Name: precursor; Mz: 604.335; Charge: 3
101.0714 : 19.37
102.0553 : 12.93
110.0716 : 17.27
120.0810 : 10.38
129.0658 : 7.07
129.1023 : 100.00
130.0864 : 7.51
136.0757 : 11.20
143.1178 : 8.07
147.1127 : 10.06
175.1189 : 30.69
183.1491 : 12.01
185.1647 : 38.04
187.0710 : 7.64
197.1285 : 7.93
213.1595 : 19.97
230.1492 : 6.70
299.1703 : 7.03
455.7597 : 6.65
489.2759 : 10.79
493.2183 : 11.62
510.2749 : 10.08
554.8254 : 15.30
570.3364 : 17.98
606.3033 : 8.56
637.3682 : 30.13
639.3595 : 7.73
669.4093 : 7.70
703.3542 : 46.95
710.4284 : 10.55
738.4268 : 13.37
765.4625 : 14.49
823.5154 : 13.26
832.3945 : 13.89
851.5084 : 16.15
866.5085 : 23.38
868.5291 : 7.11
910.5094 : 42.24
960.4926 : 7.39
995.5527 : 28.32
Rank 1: RPGQVTVLKEPLSC(cam)AR 99%
Monoisotopic mass: 1809.9883 Da
Intensity explained: 33%
Source protein: TRAF3-interacting JNK-activating modulator (TRAF3IP3, Q9Y228)
Position in protein: 92-107
Taxon: Homo sapiens
Residues whose order the peaks leave open: R1-T6, S13-A15
Identified fragments: y6 at 703.35, y1 at 175.12, imm. Q at 101.07, b8 at 851.51, b10^2 at 554.83, y7 at 832.39, b7 at 738.43, a8 at 823.52, imm. E at 102.06, y4 at 493.22, a7 at 710.43, y5 at 606.30, b6 at 639.36, y8 at 960.49

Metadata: Species of origin: Homo sapiens. Recorded for this sample: material: peripheral blood mononuclear cells; treatment: inflammatory stimulation; extract: nuclear proteins; method: Q Exactive LC-MS/MS. Enzyme used for proteolysis: trypsin. Fragmentation by HCD.